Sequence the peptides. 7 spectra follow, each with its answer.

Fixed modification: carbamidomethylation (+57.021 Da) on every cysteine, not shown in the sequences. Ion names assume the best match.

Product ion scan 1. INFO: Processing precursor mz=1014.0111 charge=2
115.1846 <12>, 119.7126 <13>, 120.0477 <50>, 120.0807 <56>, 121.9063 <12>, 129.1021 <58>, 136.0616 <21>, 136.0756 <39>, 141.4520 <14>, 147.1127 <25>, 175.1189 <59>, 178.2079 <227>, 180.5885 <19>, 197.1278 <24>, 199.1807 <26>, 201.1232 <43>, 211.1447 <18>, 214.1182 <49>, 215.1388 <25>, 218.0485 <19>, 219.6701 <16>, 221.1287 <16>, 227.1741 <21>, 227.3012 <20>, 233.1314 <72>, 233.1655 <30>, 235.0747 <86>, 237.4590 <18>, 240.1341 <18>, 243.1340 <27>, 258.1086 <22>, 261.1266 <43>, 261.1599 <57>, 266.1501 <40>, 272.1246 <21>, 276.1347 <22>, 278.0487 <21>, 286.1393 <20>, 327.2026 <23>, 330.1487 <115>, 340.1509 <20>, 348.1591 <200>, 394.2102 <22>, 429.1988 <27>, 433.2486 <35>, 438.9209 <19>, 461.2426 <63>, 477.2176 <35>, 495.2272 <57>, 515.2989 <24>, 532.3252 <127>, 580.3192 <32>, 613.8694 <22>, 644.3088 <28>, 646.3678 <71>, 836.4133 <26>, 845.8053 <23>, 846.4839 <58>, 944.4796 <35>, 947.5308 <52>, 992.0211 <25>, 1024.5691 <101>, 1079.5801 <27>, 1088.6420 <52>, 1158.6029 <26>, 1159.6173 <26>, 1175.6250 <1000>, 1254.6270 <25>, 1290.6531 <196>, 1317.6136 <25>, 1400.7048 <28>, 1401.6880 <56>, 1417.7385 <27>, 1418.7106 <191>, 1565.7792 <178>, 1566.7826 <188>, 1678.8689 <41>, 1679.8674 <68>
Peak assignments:
120.0807  imm F
175.1189  y1
201.1232  b2
233.1314  int M(ox)I-28
233.1655  int IF-28
235.0747  int SM(ox)
261.1266  int M(ox)I
261.1599  int IF
276.1347  int FQ
330.1487  b3-18
348.1591  b3
433.2486  a4
461.2426  b4
495.2272  int SM(ox)IF
515.2989  y4-17
532.3252  y4
644.3088  int PMTSLN
646.3678  y5
846.4839  y7
947.5308  y8
1158.6029  y10-17
1159.6173  y10-17 M+1
1175.6250  y10
1290.6531  y11
1400.7048  y12-18
1401.6880  y12-17
1418.7106  y12
1565.7792  y13
1566.7826  y13 M+1
1678.8689  y14
1679.8674  y14 M+1
What it could be:
  ISM(ox)IFQDPMTSLNPFLR via the M+1 peak | 0.99

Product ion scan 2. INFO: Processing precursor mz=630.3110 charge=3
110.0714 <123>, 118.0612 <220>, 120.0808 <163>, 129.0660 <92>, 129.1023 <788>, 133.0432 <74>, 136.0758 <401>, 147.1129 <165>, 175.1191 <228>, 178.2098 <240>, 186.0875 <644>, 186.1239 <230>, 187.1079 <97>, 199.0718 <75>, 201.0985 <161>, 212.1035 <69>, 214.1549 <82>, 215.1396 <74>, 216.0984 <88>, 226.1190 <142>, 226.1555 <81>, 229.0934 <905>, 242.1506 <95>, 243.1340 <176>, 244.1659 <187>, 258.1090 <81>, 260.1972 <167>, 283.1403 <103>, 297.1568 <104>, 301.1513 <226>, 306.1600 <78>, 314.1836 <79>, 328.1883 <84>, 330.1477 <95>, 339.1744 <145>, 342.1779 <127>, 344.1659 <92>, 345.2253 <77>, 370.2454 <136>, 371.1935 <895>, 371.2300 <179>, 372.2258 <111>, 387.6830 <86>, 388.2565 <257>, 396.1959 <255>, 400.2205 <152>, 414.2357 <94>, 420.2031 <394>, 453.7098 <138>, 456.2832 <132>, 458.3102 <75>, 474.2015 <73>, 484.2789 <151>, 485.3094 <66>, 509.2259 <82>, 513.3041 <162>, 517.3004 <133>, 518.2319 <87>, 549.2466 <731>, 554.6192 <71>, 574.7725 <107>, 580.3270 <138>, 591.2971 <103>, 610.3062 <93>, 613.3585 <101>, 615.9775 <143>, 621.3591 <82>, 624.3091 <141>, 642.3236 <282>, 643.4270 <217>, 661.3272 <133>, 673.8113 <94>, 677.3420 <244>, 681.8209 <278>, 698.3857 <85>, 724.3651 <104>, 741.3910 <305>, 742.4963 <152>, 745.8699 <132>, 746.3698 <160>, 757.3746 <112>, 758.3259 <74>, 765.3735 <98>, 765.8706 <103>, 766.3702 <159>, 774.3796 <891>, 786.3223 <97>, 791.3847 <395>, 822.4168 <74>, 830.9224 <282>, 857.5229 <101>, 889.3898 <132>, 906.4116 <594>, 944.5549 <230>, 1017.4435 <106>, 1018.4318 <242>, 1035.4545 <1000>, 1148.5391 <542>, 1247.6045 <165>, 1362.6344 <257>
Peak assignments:
175.1191  y1
186.1239  int GK
215.1396  int Q(deam)I-28
243.1340  int Q(deam)I
301.1513  int GKD
306.1600  y2
328.1883  int DVI
339.1744  y5^2
371.1935  b7^2
387.6830  y6-17^2
396.1959  y6^2
400.2205  int GKDV
414.2357  int IGKD
420.2031  y3
453.7098  y7^2
456.2832  int KDVI
509.2259  y8-18^2
518.2319  y8^2
549.2466  y4
574.7725  y9^2
624.3091  y10^2
677.3420  y5
681.8209  y11^2
745.8699  y12^2
746.3698  y12^2 M+1
765.3735  y13-18^2
765.8706  y13-17^2
766.3702  y13-17^2 M+1
774.3796  y13^2
791.3847  y6
830.9224  y14^2
889.3898  y7-17
906.4116  y7
1017.4435  y8-18
1018.4318  y8-17
1035.4545  y8
1148.5391  y9
1247.6045  y10
1362.6344  y11
What it could be:
  (ac)-GQ(deam)IGKDVIEDNKENMR | 0.90

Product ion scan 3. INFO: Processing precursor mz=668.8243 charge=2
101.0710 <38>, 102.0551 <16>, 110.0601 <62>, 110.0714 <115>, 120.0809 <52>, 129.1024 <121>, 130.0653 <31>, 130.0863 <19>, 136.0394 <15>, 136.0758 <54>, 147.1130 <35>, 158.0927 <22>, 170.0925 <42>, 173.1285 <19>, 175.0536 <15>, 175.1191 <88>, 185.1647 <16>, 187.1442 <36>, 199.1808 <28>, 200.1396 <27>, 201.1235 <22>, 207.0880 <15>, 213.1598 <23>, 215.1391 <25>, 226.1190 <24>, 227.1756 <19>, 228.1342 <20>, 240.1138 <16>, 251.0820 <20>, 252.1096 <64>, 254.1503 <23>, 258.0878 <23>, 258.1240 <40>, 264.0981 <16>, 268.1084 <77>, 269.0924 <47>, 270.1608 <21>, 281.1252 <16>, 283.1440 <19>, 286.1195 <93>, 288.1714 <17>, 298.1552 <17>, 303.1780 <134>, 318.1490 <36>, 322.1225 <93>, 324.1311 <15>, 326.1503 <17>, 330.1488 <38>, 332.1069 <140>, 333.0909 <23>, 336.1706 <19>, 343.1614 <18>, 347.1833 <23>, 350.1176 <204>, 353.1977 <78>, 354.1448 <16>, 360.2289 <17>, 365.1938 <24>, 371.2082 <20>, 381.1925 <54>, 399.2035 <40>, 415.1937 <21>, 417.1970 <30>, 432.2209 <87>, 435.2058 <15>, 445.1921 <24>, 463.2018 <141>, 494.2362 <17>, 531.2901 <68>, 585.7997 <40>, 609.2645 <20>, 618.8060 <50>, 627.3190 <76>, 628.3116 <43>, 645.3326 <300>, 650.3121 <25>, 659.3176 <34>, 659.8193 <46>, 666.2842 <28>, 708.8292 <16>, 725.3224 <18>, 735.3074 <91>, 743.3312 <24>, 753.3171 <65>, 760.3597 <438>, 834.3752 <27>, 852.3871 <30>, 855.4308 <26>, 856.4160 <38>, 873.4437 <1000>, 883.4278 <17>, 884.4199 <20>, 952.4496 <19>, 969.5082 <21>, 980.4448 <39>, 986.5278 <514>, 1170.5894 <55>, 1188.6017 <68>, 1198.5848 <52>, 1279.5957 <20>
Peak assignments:
102.0551  imm E
158.0927  y1-17
175.1191  y1
199.1808  int IL-28
227.1756  int IL
286.1195  b2-64
303.1780  y3
322.1225  a2
332.1069  b2-18
343.1614  int LDN
350.1176  b2
399.2035  b3-64
415.1937  y4-17
432.2209  y4
435.2058  a3
445.1921  b3-18
463.2018  b3
531.2901  y5
585.7997  y10-18^2
627.3190  y6-18
628.3116  y6-17
645.3326  y6
659.3176  parent-18^2
659.8193  parent-18^2 M+1
743.3312  y7-17
760.3597  y7
855.4308  y8-18
856.4160  y8-17
873.4437  y8
969.5082  y9-17
986.5278  y9
1170.5894  y10-18
1188.6017  y10
What it could be:
  M(ox)W(ox)ILDNVEGAR via the M+1 peak | 0.99

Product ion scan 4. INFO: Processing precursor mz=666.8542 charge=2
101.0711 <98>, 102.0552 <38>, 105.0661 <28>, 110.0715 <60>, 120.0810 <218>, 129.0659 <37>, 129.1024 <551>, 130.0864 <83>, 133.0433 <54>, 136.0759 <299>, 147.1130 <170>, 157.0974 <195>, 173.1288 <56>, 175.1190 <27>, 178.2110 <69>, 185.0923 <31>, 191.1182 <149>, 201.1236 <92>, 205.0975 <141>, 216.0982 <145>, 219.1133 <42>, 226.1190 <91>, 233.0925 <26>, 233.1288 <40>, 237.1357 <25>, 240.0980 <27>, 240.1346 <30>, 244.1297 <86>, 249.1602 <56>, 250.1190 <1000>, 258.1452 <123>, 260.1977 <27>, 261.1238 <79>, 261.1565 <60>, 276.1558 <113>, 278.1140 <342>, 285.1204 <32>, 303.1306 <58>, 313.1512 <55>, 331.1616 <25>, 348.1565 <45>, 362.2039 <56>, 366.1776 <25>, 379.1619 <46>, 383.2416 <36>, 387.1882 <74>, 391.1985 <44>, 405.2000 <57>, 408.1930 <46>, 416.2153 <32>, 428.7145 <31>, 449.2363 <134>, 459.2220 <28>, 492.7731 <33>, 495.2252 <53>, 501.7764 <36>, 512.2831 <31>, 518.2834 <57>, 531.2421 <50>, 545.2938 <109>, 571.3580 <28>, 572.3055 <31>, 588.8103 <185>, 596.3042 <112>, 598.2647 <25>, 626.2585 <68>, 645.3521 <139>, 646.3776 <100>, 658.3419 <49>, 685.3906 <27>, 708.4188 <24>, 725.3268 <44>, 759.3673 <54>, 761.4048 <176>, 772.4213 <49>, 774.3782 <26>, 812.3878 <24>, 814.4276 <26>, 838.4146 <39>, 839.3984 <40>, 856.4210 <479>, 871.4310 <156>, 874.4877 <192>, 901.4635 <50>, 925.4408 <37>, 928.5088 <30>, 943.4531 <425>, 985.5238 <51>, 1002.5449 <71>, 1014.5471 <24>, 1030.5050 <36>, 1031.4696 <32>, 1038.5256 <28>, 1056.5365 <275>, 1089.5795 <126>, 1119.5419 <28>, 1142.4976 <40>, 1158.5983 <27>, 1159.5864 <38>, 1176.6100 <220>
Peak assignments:
101.0711  imm Q
102.0552  imm E
129.1024  y1-18
130.0864  y1-17
147.1130  y1
258.1452  y2-18
276.1558  y2
285.1204  int SSQ-18
303.1306  int SSQ
387.1882  y3-18
405.2000  y3
416.2153  int SSQL
492.7731  y8-18^2
501.7764  y8^2
518.2834  y4
545.2938  y9^2
588.8103  y10^2
646.3776  y5
761.4048  y6
814.4276  b7
874.4877  y7
985.5238  y8-17
1002.5449  y8
1089.5795  y9
1158.5983  y10-18
1159.5864  y10-17
1176.6100  y10
What it could be:
  (ac)-ISSQLDKIEEK via the M+1 peak | 0.90

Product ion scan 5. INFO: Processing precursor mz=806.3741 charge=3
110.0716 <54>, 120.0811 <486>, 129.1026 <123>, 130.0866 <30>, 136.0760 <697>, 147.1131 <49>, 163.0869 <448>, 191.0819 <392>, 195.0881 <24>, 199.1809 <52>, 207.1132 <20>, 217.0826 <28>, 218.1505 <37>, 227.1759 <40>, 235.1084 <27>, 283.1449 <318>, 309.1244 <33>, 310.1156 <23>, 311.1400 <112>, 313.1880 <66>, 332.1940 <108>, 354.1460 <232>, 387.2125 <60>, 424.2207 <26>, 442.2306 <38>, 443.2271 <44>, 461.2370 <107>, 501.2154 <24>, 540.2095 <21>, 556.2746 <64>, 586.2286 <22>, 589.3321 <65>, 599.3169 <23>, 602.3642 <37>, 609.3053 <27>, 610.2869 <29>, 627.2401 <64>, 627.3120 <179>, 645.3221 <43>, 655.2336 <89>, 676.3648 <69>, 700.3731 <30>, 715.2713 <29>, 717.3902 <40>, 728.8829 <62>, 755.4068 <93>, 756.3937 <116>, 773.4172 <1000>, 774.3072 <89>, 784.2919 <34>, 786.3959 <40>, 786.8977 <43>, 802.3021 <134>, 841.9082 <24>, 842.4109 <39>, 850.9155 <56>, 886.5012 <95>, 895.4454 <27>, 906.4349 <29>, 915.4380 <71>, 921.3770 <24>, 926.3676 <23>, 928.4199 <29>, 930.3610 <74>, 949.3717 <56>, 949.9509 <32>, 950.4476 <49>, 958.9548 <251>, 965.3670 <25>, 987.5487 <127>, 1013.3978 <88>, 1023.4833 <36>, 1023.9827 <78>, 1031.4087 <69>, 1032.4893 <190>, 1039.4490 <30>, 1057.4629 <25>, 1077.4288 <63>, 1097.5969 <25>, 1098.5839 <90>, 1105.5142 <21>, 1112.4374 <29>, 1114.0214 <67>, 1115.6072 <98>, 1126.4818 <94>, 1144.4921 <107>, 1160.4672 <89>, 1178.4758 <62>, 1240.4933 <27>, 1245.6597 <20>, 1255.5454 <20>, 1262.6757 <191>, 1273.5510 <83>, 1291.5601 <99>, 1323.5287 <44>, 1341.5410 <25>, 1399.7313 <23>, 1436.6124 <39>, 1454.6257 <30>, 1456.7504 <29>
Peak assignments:
110.0716  imm H
120.0811  imm F
129.1026  y1-18
130.0866  y1-17
136.0760  imm Y
147.1131  y1
195.0881  int GH
207.1132  int FS-28
217.0826  int SE
218.1505  y2
235.1084  int FS
283.1449  int YF-28
310.1156  int DGH
311.1400  int YF
313.1880  int PSK
332.1940  y3
387.2125  y7^2
442.2306  int PSKE
443.2271  y4-18
461.2370  y4
556.2746  int PSKEN
589.3321  y5
627.3120  int PSKENA
676.3648  y6
700.3731  y12^2
728.8829  y13^2
755.4068  y7-18
756.3937  y7-17
773.4172  y7
786.3959  y14^2
786.8977  y14^2 M+1
841.9082  y15-18^2
842.4109  y15-17^2
850.9155  y15^2
886.5012  y8
906.4349  y16-18^2
915.4380  y16^2
949.9509  y17-18^2
950.4476  y17-17^2
958.9548  y17^2
987.5487  y9
1023.4833  y18-18^2
1023.9827  y18-17^2
1032.4893  y18^2
1097.5969  y10-18
1098.5839  y10-17
1105.5142  y19-17^2
1114.0214  y19^2
1115.6072  y10
1245.6597  y11-17
1262.6757  y11
1399.7313  y12
1456.7504  y13
What it could be:
  (ac)-FYFSEEDGHFQTIPSKENAK via the M+1 peak | 0.99

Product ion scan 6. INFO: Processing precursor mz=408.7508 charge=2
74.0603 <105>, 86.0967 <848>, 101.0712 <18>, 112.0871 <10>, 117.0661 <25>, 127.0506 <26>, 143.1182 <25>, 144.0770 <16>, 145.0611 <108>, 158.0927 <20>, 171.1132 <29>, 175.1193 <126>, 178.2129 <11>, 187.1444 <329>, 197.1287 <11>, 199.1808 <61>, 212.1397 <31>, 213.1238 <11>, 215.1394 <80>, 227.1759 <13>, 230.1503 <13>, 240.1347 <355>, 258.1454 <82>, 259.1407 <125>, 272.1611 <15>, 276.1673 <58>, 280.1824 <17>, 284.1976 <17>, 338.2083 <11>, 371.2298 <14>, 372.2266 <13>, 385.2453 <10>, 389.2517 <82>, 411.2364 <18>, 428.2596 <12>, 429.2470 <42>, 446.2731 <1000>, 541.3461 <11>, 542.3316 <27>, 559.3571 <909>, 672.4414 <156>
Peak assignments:
74.0603  imm T
86.0967  imm L/I
112.0871  imm R-17
143.1182  int IG-28
158.0927  y1-17
171.1132  int IG
175.1193  y1
187.1444  int IT-28
197.1287  int IT-18
199.1808  int II-28
215.1394  int IT
227.1759  int II
259.1407  y2-17
272.1611  int GIT
276.1673  y2
280.1824  y5^2
284.1976  int IIG
372.2266  y3-17
385.2453  int IGIT
389.2517  y3
428.2596  y4-18
429.2470  y4-17
446.2731  y4
541.3461  y5-18
542.3316  y5-17
559.3571  y5
672.4414  y6
What it could be:
  (ac)-TIIGITR via the M+1 peak | 0.90

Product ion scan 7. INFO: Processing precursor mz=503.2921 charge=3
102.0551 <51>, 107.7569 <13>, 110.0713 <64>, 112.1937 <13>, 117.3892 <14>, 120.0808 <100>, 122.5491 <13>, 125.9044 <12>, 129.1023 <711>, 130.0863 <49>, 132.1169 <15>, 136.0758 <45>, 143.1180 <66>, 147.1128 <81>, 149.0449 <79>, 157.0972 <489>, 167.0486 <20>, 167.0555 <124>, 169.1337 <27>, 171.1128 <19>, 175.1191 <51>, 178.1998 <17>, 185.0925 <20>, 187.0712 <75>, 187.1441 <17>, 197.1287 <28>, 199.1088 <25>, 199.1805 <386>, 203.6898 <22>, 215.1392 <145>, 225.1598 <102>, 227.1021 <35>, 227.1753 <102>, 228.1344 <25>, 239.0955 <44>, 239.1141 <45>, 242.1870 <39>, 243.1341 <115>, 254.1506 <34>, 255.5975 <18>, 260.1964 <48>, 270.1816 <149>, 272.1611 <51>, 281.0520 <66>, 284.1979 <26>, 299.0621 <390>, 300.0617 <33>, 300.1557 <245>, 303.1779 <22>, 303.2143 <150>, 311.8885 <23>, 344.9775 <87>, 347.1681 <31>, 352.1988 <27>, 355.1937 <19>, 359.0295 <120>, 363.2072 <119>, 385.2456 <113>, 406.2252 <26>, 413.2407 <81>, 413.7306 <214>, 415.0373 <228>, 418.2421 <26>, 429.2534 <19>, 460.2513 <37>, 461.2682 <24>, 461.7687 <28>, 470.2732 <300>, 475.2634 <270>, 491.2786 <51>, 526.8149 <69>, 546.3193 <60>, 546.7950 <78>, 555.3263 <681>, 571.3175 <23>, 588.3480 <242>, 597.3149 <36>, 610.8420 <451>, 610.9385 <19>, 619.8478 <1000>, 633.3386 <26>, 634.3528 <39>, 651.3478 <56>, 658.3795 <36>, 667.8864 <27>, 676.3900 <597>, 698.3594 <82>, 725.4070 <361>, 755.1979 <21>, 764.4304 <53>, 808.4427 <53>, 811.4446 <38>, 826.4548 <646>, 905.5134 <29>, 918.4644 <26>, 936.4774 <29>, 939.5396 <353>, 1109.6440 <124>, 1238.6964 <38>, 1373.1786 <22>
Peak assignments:
102.0551  imm E
110.0713  imm H
129.1023  y1-18
130.0863  y1-17
143.1180  int GI-28
147.1128  y1
171.1128  int GI
187.0712  int EG
187.1441  int IT-28
197.1287  int IT-18
199.1805  int II-28
215.1392  int IT
227.1753  int II
239.1141  int TH
243.1341  int IE
284.1979  int GII
300.1557  int IEG
303.2143  y2
352.1988  int ITH
363.2072  y6^2
385.2456  int GIIT
413.2407  int IEGI
413.7306  y7^2
418.2421  y3
461.2682  y8-18^2
461.7687  y8-18^2 M+1
470.2732  y8^2
475.2634  y4
526.8149  y9^2
546.3193  y10-18^2
555.3263  y10^2
571.3175  y5-17
588.3480  y5
610.8420  y11-18^2
619.8478  y11^2
676.3900  y12^2
725.4070  y6
808.4427  y7-18
826.4548  y7
939.5396  y8
1109.6440  y10
1238.6964  y11
What it could be:
  (ac)-LIEGIITHLGDRK via the M+1 peak | 0.99

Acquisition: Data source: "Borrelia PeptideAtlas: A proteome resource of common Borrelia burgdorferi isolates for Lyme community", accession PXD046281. Sample from Borreliella burgdorferi.